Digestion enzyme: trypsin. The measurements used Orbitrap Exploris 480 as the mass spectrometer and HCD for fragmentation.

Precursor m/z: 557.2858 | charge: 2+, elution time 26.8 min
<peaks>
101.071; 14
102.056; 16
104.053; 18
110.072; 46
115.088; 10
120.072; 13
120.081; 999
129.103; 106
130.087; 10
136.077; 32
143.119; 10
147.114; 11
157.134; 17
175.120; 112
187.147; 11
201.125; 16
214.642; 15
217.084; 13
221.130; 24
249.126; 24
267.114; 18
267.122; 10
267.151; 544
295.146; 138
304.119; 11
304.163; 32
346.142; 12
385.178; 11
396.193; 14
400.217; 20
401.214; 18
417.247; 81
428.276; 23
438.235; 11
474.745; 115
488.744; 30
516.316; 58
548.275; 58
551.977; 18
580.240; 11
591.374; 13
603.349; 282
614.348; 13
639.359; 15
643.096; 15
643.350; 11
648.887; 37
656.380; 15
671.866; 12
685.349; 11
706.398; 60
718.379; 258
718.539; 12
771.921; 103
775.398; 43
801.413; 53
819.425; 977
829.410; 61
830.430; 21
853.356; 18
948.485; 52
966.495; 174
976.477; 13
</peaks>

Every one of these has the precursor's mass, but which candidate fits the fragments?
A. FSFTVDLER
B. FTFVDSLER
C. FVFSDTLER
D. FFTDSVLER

Answer: D
The number of matched b and y ions is 4 for A, 7 for B, 4 for C and 10 for D.

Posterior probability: 99%
Labelled peaks: 102.056 E immonium | 120.081 F immonium | 175.120 y1 | 217.084 TD internal | 221.130 FT-CO internal | 249.126 FT internal | 267.151 a2 | 295.146 b2 | 304.163 y2 | 396.193 b3 | 400.217 y3-NH3 | 401.214 y7-H2O²⁺ | 417.247 y3 | 474.745 y8-H2O²⁺ | 516.316 y4 | 548.275 precursor-H2O²⁺ | 580.240 b5-H2O | 603.349 y5 | 718.379 y6 | 801.413 y7-H2O | 819.425 y7 | 948.485 y8-H2O | 966.495 y8